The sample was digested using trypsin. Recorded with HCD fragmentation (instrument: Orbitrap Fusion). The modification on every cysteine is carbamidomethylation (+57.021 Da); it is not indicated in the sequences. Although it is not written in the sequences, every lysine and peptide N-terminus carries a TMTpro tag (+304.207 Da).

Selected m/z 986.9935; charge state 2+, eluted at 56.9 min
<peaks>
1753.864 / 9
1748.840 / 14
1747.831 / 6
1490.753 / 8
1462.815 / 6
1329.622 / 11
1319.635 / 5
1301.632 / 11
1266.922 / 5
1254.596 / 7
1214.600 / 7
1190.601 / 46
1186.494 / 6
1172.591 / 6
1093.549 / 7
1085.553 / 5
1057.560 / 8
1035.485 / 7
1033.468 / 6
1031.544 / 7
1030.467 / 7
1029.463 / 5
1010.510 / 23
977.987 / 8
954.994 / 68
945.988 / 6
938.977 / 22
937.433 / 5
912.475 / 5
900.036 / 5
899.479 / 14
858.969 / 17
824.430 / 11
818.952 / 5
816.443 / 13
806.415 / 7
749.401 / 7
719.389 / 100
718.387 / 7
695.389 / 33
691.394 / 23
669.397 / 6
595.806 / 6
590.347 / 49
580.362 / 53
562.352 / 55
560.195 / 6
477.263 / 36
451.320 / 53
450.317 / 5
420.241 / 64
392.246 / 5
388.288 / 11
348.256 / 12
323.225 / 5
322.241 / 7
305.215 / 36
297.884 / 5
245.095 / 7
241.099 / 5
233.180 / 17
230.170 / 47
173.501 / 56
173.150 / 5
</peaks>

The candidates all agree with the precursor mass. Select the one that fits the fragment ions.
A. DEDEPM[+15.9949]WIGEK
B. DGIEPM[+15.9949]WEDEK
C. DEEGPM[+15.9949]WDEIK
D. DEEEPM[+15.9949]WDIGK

Answer: B
A count of matched b and y ions gives 3 for A, 11 for B, 2 for C and 2 for D.

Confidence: confident
Peak labels: y1+ at 451.320; y2+ at 580.362; y3+ at 695.389; y4+ at 824.430; y5+ at 1010.510; y7+ at 1254.596; b1+ at 420.241; b2+ at 477.263; b3+ at 590.347; b4+ at 719.389; b5+ at 816.443; y4-H2O+ at 806.415; y6-CH4SO+ at 1093.549; y7-CH4SO+ at 1190.601; y8-CH4SO+ at 1319.635; b6-CH4SO+ at 899.479; b7-CH4SO+ at 1085.553; b8-CH4SO+ at 1214.600; b9-CH4SO+ at 1329.622; a1+ at 392.246; a3+ at 562.352; a4+ at 691.394; precursor-CH4SO++ at 954.994; precursor-H2O++ at 977.987; int(PM[+15.9949]) at 245.095; int(WEDE) at 560.195; whole tag at 305.215